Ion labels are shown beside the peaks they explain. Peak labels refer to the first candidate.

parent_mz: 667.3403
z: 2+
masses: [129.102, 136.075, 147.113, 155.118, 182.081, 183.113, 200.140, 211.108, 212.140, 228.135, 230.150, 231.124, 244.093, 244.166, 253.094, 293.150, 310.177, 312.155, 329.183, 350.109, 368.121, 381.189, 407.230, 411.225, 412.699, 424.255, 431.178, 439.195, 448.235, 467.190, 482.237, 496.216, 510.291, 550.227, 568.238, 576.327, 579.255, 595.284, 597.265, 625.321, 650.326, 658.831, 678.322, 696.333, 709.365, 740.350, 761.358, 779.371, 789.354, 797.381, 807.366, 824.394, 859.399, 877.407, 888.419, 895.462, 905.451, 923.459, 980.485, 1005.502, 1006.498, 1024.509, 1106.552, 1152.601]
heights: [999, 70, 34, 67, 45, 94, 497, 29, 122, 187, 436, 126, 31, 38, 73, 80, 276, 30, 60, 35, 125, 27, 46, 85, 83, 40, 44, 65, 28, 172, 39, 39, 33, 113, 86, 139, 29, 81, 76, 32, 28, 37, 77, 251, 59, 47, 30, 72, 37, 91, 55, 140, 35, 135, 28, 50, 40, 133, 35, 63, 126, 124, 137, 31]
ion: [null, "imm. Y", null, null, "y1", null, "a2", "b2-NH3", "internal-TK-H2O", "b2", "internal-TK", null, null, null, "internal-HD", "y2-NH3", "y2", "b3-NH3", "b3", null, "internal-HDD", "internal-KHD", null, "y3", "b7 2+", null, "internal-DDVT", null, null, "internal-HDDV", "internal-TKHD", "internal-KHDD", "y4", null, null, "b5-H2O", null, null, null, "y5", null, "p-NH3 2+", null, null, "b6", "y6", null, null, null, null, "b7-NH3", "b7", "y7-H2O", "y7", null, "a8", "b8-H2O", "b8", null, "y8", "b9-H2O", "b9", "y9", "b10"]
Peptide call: NLTKHDDVTKY
Match confidence: 0.99
Formula: C58H92N16O20
Monoisotopic mass: 1332.6674 Da
Share of listed intensity explained: 60%
Cleavages seen: 9 of 10
Protein: Small ribosomal subunit protein eS6 (rps-6, Q9NEN6)
Position in protein: 146-156
Measured neutral mass: 1332.666 Da
Residues whose order the peaks leave open: N1-L2

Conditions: Source species: Caenorhabditis elegans. The sample: strain: syp-4::ha(ie29); gfp::cosa-1(meIs8); genotype: HA-tagged SYP-4, GFP-tagged COSA-1; material: meiotic nuclei from germline; time: young adult (48 hours after L1); medium: peptone-enriched nematode growth medium with E. coli OP50; treatment: bait: anti-HA antibody (SYP-4::HA); extract: anti-HA immunoprecipitation, in-gel digestion. The sample was digested using chymotrypsin.